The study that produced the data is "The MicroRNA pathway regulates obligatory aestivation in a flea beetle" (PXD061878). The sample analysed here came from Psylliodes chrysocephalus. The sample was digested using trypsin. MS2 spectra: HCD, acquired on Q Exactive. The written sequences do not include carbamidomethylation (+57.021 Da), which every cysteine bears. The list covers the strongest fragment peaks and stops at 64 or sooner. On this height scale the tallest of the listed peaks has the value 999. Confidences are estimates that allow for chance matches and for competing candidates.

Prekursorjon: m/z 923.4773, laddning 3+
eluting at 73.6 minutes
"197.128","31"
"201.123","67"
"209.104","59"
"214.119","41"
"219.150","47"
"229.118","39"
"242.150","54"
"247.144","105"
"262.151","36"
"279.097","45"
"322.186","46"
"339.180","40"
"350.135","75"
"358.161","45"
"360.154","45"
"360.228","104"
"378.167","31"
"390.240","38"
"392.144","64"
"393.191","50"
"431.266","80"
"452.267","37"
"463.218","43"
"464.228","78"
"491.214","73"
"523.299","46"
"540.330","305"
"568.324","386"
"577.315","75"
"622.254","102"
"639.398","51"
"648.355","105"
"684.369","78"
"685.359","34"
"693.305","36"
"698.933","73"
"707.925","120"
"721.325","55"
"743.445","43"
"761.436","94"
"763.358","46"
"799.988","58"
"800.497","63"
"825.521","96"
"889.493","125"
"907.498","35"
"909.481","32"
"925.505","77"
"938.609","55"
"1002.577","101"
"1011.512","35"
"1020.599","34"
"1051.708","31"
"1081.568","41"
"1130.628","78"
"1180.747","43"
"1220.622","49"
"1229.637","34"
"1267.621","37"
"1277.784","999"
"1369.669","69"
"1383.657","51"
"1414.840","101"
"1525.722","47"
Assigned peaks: 262.151 = y2 | 393.191 = y3 | 464.228 = y4 | 577.315 = y5 | 648.355 = y6 | 761.436 = y7 | 889.493 = y8 | 1002.577 = y9 | 1130.628 = y10 | 229.118 = b2 | 358.161 = b3 | 684.369 = b6 | 909.481 = b8 | 1081.568 = b10 | 1267.621 = b12 | 1525.722 = b14 | 763.358 = b14++ | 201.123 = a2
Best match: DIEVARPQTAGEEELQLQLALAMSR
Confidence: 0.99
Close rivals: none
Monoisotopic mass: 2767.4174 Da
Backbone bonds with an ion: 16 of 24
Source protein: ENTH domain-containing protein (PSYICH_LOCUS13165, A0A9P0GJ75)
Organism: Psylliodes chrysocephalus
Order taken from the database: D1-I2, V4-R6, P7-Q8, T9-A10, G11-E12, S24-R25